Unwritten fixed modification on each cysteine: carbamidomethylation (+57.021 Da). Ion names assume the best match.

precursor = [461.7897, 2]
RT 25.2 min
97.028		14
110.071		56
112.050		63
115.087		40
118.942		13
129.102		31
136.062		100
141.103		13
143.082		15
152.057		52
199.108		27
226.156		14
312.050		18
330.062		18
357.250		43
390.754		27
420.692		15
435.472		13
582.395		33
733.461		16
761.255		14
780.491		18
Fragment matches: y3 (357.250); y5 (582.395); y7 (780.491); y7++ (390.754); b2 (143.082); y1-H2O (129.102); a2 (115.087)
Best hit: AAPTPKPLK 50%
Observed mass: 921.565 Da

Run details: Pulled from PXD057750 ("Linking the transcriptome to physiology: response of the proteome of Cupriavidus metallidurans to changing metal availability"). Organism(s): Cupriavidus metallidurans CH34. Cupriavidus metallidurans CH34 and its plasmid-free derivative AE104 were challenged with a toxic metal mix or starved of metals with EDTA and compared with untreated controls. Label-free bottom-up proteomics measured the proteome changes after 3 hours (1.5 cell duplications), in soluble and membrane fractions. Sample conditions: medium: Tris-buffered mineral salt medium with sodium gluconate. Digest: trypsin. Acquisition: HCD on Orbitrap Exploris 480.